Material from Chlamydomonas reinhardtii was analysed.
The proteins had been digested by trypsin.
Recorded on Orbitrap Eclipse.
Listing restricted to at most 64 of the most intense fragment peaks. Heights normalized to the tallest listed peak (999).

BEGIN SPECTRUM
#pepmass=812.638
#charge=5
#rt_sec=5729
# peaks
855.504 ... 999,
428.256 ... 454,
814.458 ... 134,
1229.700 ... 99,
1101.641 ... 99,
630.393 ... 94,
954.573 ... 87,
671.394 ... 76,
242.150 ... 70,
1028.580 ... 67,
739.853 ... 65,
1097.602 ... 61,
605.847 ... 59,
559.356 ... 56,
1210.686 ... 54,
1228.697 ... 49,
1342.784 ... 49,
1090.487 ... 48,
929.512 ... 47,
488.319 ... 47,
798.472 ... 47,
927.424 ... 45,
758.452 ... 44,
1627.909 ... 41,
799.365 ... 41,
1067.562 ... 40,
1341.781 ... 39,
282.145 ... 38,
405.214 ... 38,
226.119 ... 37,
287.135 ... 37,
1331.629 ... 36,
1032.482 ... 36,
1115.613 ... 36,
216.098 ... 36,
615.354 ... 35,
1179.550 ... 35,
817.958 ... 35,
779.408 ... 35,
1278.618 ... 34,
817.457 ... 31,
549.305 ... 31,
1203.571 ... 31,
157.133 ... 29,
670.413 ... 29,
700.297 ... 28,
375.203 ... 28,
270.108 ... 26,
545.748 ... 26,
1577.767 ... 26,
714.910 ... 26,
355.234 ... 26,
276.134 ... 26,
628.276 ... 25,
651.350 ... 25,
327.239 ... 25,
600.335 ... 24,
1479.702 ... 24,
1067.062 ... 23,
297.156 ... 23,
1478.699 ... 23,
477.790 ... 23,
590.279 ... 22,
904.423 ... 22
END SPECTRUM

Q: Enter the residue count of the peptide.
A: The peptide has 38 residues.

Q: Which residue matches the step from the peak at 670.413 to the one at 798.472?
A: The gap comes to 128.059. The residue that fits is glutamine (Q), residue mass 128.059.

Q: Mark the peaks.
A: 488.32: y4 | 559.36: y5 | 630.39: y6 | 758.45: y7 | 855.50: y8 | 428.26: y8(2+) | 954.57: y9 | 477.79: y9(2+) | 1101.64: y10 | 1229.70: y11 | 615.35: y11(2+) | 1342.78: y12 | 817.46: y14(2+) | 1067.06: y19(2+) | 242.15: b3 | 355.23: b4 | 670.41: b7 | 798.47: b8 | 929.51: b9 | 1028.58: b10 | 1115.61: b11 | 1228.70: b12 | 1341.78: b13 | 1627.91: b16 | 1097.60: b11-H2O | 1210.69: b12-H2O | 157.13: a2 | 327.24: a4 | 216.10: int. SQ | 226.12: int. PQ | 270.11: int. PDG | 276.13: int. QF | 287.14: int. SQA | 297.16: int. QAP | 375.20: int. QFV | 405.21: int. QYI | 628.28: int. PDGMVQ | 817.96: y14(2+)+i | 1067.56: y19(2+)+i

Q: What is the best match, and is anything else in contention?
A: ALGLTTLQMVSLISQAPTTPDGMVQYIQFVPQAASIIR - 99%

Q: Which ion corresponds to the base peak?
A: It is y8 at m/z 855.504: the last 8 residues (PQAASIIR), charge 1+.

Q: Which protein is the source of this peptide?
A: EF-hand domain-containing protein (CHLRE_07g347050v5, A0A2K3DL29), residues 321 to 358; the same sequence is also encoded elsewhere (other genes: 1).